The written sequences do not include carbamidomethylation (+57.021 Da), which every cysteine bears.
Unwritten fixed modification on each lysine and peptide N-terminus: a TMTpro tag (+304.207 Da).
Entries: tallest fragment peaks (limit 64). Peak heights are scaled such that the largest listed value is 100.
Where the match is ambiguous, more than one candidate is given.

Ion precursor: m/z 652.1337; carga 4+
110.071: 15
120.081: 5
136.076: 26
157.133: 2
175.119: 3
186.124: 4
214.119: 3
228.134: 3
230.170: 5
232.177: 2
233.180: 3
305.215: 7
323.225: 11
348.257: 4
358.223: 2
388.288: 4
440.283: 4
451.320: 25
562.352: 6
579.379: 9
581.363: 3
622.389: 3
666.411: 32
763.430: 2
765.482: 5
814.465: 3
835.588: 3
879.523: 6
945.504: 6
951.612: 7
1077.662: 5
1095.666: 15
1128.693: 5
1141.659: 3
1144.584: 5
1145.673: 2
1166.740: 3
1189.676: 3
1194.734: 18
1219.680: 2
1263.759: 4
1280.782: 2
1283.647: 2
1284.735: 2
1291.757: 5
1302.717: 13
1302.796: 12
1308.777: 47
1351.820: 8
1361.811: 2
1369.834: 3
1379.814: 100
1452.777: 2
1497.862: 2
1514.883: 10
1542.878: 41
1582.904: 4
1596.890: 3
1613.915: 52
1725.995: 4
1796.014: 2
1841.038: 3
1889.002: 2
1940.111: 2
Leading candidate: KVDGSVNAYAINVSQK
P(correct): 99%
Other candidates: none in contention
Mods: only the fixed ones
Elemental formula: C97[13C]21H196N24[15N]6O34
Calculated mass: 2604.5057 Da
Precursor error: +0.0 ppm
Explained intensity: 75%
Protein's organism: Rattus norvegicus
Measured neutral mass: 2604.506 Da
Fragment assignments:
m/z 1379.814: b8
m/z 1613.915: b10
m/z 1308.777: b7
m/z 1542.878: b9
m/z 666.411: y3
m/z 136.076: immonium Y
m/z 451.320: y1
m/z 1194.734: b6
m/z 1095.666: b5
m/z 1514.883: a9
m/z 579.379: y2
m/z 1351.820: a8
m/z 951.612: b3
m/z 305.215: cleaved tag
m/z 562.352: y2-NH3
m/z 879.523: y5
m/z 765.482: y4
m/z 1291.757: b7-NH3
m/z 1077.662: b5-H2O
m/z 186.124: internal VN-CO
m/z 1166.740: a6
m/z 214.119: internal VN
m/z 1596.890: b10-NH3
m/z 1841.038: b12
m/z 228.134: internal IN
m/z 1280.782: a7
m/z 1940.111: b13
m/z 1361.811: b8-H2O
m/z 763.430: b9-NH3++

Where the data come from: The sample comes from Rattus norvegicus. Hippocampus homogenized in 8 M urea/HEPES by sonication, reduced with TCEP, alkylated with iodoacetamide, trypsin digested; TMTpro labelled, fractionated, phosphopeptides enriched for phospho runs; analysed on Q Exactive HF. Recorded for this sample: material: hippocampus; time: aged (70 weeks old at start); tmt mix: ethanol gavage and water gavage rats; fraction: 13. The enzyme used for digestion was trypsin. The experiment used Q Exactive HF as its mass spectrometer.